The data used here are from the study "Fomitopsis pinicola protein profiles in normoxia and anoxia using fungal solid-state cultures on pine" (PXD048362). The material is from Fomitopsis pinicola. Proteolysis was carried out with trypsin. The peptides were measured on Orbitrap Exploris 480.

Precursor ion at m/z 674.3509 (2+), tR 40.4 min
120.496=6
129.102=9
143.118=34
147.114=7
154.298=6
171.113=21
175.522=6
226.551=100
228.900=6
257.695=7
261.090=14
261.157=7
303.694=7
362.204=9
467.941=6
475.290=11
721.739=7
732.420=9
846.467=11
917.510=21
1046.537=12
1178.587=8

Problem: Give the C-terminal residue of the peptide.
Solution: Lysine, K.

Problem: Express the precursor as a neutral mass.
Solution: 1346.687 Da = 2 × (m/z − 1.00728).

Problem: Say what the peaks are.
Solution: y1+ +K (147.114) | y2+ +N (261.157) | y3+ +T (362.204) | y4+ +L (475.290) | y7+ +GSI (732.420) | y8+ +N (846.467) | y9+ +A (917.510) | y10+ +E (1046.537) | b2+ +AV (171.113) | y1-H2O+ (129.102) | a2+ (143.118) | internal ME (261.090)

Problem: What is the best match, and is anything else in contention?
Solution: AVMEANGSILTNK (confidence 99%)

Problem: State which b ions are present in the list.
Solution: b2.

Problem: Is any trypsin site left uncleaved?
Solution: Zero.

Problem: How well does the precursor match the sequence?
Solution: The computed m/z is 674.3505; the error is therefore +0.6 ppm.